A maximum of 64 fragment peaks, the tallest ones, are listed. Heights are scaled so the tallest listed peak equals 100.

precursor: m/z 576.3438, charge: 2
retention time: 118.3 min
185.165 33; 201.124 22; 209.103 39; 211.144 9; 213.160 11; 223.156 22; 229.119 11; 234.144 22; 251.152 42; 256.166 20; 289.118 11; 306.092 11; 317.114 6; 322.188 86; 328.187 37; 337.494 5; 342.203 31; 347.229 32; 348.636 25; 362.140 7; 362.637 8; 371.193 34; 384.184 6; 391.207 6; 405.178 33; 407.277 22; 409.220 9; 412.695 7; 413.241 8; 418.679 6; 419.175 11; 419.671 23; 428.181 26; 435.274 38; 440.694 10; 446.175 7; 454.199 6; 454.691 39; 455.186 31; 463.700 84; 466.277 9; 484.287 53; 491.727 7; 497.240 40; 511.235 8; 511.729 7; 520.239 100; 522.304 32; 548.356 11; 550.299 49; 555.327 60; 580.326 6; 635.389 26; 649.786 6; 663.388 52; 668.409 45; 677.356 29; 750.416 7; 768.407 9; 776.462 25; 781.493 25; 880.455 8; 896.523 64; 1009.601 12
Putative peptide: (+43.01)-VLDLIAHISK
Certainty: 0.75
Could also be: none of these, probability 0.25
Measured neutral mass: 1150.673 Da
Peak labels: 234.144 (y2), 256.166 (b2), 322.188 (internal-IAH), 342.203 (internal-LDL), 347.229 (y3), 371.193 (b3), 409.220 (internal-AHIS), 413.241 (internal-DLIA), 435.274 (internal-LIAH), 466.277 (y4-H2O), 484.287 (y4), 555.327 (y5), 781.493 (y7), 896.523 (y8), 1009.601 (y9)

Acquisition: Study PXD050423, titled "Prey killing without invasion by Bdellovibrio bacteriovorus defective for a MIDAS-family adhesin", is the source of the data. The sample: organism: Escherichia coli prey with Bdellovibrio bacteriovorus predator; strain: B. bacteriovorus HD100 Δbd0875 on E. coli S17-1; material: empty bdelloplasts enriched by Percoll gradient; genotype: predator deletion of bd0875 (MIDAS adhesin). Protein cleavage by trypsin. Instrument used: Q Exactive. Fragmentation used: HCD.